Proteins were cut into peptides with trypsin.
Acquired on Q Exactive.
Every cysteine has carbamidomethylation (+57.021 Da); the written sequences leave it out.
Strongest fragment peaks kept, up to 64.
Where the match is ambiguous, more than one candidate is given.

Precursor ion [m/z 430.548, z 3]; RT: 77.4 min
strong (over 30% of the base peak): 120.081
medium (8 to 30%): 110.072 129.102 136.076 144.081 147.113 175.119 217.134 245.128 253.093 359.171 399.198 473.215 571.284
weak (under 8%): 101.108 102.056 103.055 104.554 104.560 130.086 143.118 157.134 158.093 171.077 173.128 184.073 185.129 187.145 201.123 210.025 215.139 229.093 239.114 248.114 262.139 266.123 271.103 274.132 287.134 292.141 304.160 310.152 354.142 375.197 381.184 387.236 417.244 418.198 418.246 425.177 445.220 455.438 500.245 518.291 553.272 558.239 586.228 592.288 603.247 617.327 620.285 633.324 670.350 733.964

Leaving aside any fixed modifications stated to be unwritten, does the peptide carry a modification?
None.

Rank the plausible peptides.
PFNNFVATHDK (0.99)

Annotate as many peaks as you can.
y1 at 147.113 | y2 at 262.139 | y3 at 399.198 | y4 at 500.245 | y5 at 571.284 | y6 at 670.350 | b2 at 245.128 | b3 at 359.171 | b4 at 473.215 | b5 at 620.285 | y1-H2O at 129.102 | y1-NH3 at 130.086 | y3-H2O at 381.184 | y5-H2O at 553.272 | a2 at 217.134 | a4 at 445.220 | a5 at 592.288 | internal NN at 229.093 | internal TH at 239.114 | internal HD at 253.093 | internal ATH-H2O at 292.141 | internal ATH at 310.152 | internal THD at 354.142 | internal ATHD at 425.177 | K immonium at 101.108 | H immonium at 110.072 | F immonium at 120.081

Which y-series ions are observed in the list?
y1, y2, y3, y4, y5 and y6.